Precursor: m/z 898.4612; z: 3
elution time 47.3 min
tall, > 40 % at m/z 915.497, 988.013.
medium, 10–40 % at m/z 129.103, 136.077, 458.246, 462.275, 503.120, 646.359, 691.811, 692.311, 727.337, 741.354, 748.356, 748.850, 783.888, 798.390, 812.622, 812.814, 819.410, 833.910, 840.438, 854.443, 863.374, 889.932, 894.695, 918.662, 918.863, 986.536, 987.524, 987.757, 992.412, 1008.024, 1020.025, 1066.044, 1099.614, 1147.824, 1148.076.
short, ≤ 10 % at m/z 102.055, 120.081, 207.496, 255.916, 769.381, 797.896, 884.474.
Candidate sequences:
#1 [Gln->pyro-Glu]-QDFDRAFEKFDVLLAPTAPSPAFK | 90%
Mods: cyclisation to pyroglutamate on the N-terminus
Calculated mass: 2692.3537 Da
Precursor error: +3.0 ppm
Intensity explained: 42%
Backbone bonds with an ion: 8 of 23
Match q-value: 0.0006
Source protein: Glutamyl-tRNA(Gln) amidotransferase subunit A (gatA, A0A1M6ITT8)
Precursor neutral mass: 2692.362 Da
Labelled peaks: 102.055 = imm(E) | 120.081 = imm(F) | 129.103 = y1-H2O | 458.246 = y9++ | 462.275 = y4 | 646.359 = y6 | 691.811 = b11++ | 692.311 = b11++ 13C | 863.374 = b7 | 889.932 = b15++ | 915.497 = y9 | 986.536 = y10 | 992.412 = b8 | 1099.614 = y11

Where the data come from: Taxonomy: Desulfofundulus sp. TPOSR. The sample: strain: TPOSR (DSM 110707); genome: GCF_011393055.1; material: cells; treatment: lactate (20 mM) as electron donor; time: mid-exponential phase. Peptides were produced with trypsin as the protease. Mass spectrometer Orbitrap Exploris 480, fragmentation HCD.